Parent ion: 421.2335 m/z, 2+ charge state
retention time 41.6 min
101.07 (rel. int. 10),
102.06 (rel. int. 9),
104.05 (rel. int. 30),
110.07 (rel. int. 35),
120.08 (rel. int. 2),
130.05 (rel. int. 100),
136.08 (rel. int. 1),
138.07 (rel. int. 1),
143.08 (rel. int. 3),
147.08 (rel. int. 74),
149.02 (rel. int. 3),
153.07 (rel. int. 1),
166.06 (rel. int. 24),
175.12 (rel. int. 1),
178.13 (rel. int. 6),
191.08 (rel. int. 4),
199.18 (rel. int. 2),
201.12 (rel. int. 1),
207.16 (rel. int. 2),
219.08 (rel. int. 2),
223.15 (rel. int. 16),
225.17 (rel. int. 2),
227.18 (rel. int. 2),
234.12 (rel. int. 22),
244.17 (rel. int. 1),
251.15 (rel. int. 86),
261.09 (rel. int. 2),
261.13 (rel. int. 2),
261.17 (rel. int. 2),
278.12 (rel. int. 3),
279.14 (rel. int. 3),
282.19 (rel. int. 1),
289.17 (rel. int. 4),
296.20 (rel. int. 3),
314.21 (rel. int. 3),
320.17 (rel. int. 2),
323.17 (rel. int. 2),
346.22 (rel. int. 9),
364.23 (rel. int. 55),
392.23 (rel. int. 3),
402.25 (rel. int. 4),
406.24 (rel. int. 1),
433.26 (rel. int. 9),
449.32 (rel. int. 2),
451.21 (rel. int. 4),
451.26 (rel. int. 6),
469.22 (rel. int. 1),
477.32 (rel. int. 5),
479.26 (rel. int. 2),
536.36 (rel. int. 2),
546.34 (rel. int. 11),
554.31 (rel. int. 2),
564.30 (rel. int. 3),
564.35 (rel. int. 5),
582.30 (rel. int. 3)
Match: IHLISMQ
Match confidence: probable, 95%
Other candidates: none
Molecular formula: C37H64N10O10S
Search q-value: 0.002
From protein: Fibrinogen gamma chain (Fgg, Q8VCM7)
Location: 258-264
Precursor neutral mass: 840.452 Da
Specificity: one end was not made by the enzyme
Order not fixed by the main ion series: I1-H2
Assignments: y1 (147.08), y2 (278.12), b2 (251.15), b3 (364.23), b4 (477.32), b5 (564.35), y1-NH3 (130.05), y2-NH3 (261.09), b3-H2O (346.22), b5-H2O (546.34), a2 (223.15), a4 (449.32), a5 (536.36), internal SM-CO (191.08), internal LI-CO (199.18), internal IS (201.12), internal SM (219.08), internal LI (227.18), internal LIS-H2O (296.20), internal LIS (314.21), internal HLIS (451.26), immonium Q (101.07), immonium M (104.05), immonium H (110.07)

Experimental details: Origin (species): Mus musculus. Sample details: strain: CD1; material: plasma; extract: heparin-bound fraction; health: normal pancreas. Cleaved with trypsin. Instrument = Q Exactive.